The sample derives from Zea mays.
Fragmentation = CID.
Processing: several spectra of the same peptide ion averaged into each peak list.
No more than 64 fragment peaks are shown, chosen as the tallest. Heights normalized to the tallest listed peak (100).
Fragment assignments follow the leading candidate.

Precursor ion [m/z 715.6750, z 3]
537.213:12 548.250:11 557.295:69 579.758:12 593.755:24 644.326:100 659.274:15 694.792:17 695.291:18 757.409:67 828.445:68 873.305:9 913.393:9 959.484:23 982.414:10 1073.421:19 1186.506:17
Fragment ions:
  537.213 b9^2
  557.295 y5
  593.755 b10^2
  644.326 y6
  659.274 b11^2
  694.792 b12^2
  695.291 b12^2 13C
  757.409 y7
  828.445 y8
  913.393 b8
  959.484 y9
  1073.421 b9
  1186.506 b10
Peptide: SLPDHDTFC(cam)LMALSPLDGR
Probability correct: 90%
Mods: carbamidomethylation on C9 | Backbone bonds with an ion: 7 of 18